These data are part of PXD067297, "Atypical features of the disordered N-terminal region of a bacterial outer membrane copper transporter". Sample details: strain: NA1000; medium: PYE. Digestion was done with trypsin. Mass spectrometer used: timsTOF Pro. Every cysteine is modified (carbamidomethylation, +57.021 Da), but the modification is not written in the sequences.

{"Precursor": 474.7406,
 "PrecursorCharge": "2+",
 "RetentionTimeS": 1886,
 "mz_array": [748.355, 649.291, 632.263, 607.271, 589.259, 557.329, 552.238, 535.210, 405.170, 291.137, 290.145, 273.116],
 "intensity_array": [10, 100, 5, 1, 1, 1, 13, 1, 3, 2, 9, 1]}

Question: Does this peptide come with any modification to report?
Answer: Negative.

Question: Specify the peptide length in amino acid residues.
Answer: 8 residues long.

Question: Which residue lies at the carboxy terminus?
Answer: Arginine, written R.

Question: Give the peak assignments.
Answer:
290.145,y_2
405.170,y_3
552.238,y_4
649.291,y_5
748.355,y_6
273.116,y_2-NH3
535.210,y_4-NH3
632.263,y_5-NH3

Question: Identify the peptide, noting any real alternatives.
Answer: SLVPFDDR
Probability: 99%

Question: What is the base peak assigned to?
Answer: mz=649.291; ion=y_5; description=the last 5 residues (PFDDR), charge 1+

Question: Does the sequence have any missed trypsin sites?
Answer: No missed cleavages.